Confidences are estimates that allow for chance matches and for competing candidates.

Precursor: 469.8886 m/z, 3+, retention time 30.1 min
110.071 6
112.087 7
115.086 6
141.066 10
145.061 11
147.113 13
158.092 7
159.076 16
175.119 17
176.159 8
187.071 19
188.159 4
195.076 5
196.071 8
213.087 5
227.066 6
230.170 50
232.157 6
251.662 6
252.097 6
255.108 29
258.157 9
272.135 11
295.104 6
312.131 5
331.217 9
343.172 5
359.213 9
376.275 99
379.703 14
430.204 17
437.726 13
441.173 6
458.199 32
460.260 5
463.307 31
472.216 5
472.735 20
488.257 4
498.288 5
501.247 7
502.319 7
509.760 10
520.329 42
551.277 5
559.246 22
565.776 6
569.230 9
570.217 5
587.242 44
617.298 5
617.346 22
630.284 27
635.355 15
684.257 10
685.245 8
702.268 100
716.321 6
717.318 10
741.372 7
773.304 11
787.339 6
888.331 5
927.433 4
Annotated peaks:
- 376.275: y1 +K[TMT6plex]
- 463.307: y2 +S
- 232.157: y2²⁺
- 520.329: y3 +G
- 635.355: y4 +D
- 272.135: b2 +DR
- 458.199: b4 +GE
- 587.242: b5 +E
- 702.268: b6 +D
- 773.304: b7 +A
- 888.331: b8 +D
- 502.319: y3-H2O
- 251.662: y3-H2O²⁺
- 617.346: y4-H2O
- 255.108: b2-NH3
- 312.131: b3-NH3
- 441.173: b4-NH3
- 569.230: b5-H2O
- 570.217: b5-NH3
- 684.257: b6-H2O
- 685.245: b6-NH3
- 430.204: a4
- 559.246: a5
- 145.061: internal-GS
- 159.076: internal-GE-CO
- 187.071: internal-GE
- 343.172: internal-RGE
- 472.216: internal-RGEE
- 112.087: imm R-NH3
- 230.170: tag ion
First choice: DRGEEDADGSK[TMT6plex]
Probability: 99%
Not ruled out: n/a
Precursor mass error: -2.6 ppm
Matched intensity: 69%
Bonds covered: 8 of 10
Protein: Eukaryotic translation initiation factor 4 gamma 1 (EIF4G1, Q04637)
Residues: 746-756
Protein's organism: Homo sapiens

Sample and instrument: The sample derives from Homo sapiens. Sample conditions: strain: KKU-100; material: biliary tract cancer cells; extract: whole proteome. Enzymatic digestion was performed using trypsin. Spectrometer: Q Exactive.